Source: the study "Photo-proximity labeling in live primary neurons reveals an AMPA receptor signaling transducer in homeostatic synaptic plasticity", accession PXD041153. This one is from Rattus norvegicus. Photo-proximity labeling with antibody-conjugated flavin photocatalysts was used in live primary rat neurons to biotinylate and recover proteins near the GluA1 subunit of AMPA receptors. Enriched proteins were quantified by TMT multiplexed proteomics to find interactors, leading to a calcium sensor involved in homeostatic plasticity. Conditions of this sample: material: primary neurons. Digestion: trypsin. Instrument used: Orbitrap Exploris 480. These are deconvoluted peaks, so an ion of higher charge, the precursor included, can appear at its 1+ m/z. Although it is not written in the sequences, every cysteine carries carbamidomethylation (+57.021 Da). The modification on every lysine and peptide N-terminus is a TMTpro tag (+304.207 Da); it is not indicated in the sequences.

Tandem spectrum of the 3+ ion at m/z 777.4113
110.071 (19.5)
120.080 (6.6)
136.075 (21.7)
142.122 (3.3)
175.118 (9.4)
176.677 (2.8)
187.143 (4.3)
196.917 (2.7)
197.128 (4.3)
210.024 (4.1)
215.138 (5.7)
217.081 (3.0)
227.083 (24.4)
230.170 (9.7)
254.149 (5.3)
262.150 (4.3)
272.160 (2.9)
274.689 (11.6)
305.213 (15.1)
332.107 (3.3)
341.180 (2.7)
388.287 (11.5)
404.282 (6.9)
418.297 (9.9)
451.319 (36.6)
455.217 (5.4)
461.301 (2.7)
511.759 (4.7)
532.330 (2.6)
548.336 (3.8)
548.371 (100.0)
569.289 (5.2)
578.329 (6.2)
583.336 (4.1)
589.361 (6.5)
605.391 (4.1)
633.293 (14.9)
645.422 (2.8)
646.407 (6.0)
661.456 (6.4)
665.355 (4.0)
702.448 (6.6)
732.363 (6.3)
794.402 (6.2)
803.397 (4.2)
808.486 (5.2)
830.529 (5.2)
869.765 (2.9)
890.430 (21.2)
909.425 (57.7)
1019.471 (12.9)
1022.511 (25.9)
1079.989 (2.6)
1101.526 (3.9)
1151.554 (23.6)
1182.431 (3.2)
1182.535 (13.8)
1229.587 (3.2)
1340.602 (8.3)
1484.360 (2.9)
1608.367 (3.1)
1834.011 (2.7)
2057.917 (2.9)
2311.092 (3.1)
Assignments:
187.143	int LT-CO
197.128	int LT-H2O
215.138	int LT
217.081	int SE
254.149	int GLT-H2O
272.160	int GLT
274.689	y2++
305.213	cleaved tag
332.107	int SED
418.297	b1
451.319	y1
548.371	y2
578.329	b2
661.456	y3
665.355	b3
794.402	b4
909.425	b5
1022.511	b6
1151.554	b7
Candidate: ICSEDIECSGLTIPK
P(correct): 99%
Theoretical neutral mass: 2329.2155 Da
Precursor mass error: -1.5 ppm
Intensity explained: 52%
From protein: Plakophilin-1 (Pkp1, D3ZY51)
Residues: 236-250
Measured neutral mass: 2329.212 Da
Stretches of unproven order: C8-T12